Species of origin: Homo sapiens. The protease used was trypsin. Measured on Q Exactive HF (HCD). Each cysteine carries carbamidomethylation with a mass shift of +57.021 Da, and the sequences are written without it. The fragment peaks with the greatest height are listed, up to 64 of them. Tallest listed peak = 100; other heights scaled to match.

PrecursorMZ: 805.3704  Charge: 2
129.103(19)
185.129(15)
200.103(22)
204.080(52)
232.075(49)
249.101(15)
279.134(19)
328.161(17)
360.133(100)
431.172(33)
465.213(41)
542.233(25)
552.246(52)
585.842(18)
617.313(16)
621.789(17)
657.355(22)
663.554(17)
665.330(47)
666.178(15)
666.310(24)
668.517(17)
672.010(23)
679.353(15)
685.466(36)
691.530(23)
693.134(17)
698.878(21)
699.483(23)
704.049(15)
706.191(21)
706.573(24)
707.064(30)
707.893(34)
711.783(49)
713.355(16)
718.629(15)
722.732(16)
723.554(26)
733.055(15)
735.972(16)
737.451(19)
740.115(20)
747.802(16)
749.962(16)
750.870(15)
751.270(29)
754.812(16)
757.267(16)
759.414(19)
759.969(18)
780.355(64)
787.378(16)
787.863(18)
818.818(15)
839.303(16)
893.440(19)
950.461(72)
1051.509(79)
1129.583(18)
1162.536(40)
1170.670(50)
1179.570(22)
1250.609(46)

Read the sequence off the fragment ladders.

The precursor appears at m/z 805.3704 with charge 2+; its neutral mass is 1608.726 Da.

y ions read from the C-terminal end; the starting point is water plus a proton (19.018):
y? 465.213: +446.195 = a stretch that the mass alone does not identify
y? 552.246: +87.033 = S
y? 665.330: +113.084 = L/I
y? 780.355: +115.025 = D
y? 893.440: +113.085 = L/I
y? 950.461: +57.021 = G
y? 1051.509: +101.048 = T
y? 1179.570: +128.061 = Q
y? 1250.609: +71.039 = A
Delta mass, final y ion to intact peptide (MH+): 359.12 = a stretch that the mass alone does not identify

From the N-terminus, the b series, with one proton (1.007) as its origin:
b2 232.075: +231.068 = a gap that may be A + C(+57.02) (this step gives no order)
b3 360.133: +128.058 = Q
b4 431.172: +71.039 = A

These singly charged ions give only part of the sequence: (231.068 Da)QAQTGLDLS(446.195 Da). I and L are not distinguished.

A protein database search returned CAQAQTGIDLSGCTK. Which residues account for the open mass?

231.068 = C(+57.02)A (calculated 231.068)
446.195 = GC(+57.02)TK (calculated 446.195)
Total: 1608.724 Da calculated, 1608.726 Da from the precursor.

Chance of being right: 99%
Fragment annotation: 465.213 y4 | 552.246 y5 | 665.330 y6 | 780.355 y7 | 893.440 y8 | 950.461 y9 | 1051.509 y10 | 1179.570 y11 | 1250.609 y12 | 232.075 b2 | 360.133 b3 | 431.172 b4 | 129.103 y1-H2O | 1162.536 y11-NH3 | 204.080 a2 | 200.103 AQ internal | 328.161 QAQ internal